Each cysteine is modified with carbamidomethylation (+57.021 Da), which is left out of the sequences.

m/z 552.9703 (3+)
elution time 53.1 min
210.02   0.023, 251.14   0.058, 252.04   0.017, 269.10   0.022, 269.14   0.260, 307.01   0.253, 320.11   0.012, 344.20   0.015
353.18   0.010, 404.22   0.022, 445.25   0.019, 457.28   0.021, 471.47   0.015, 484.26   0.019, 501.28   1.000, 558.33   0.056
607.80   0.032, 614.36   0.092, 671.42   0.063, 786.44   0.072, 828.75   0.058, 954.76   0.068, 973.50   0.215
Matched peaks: y3 404.22, y4 501.28, y4^2 251.14, y5 614.36, b4 445.25, b5 558.33, b6 671.42, b7 786.44, internal-PVF 344.20, internal-PVFL 457.28
Likeliest peptide: TPVFLIDADALPQTR (prob. 99%)
Elemental formula: C75H121N19O23
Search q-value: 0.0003
Protein: Glycine dehydrogenase (decarboxylating) (gcvP, A0AAI9EL29)

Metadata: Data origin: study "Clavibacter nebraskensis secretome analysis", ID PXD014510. This sample is of Clavibacter nebraskensis NCPPB 2581 origin. Secretomes of a highly aggressive and a weakly aggressive Clavibacter nebraskensis strain were compared after growth in host (corn) and non-host (tomato) xylem sap. The design crosses two strains with two xylem sap media, with biological replicates, analysed by bottom-up proteomics. Experimental condition: material: bacterial secretome; strain: DOAB232 (weakly aggressive); medium: tomato xylem sap (non-host). The digestion used trypsin. Spectra were acquired on Q Exactive.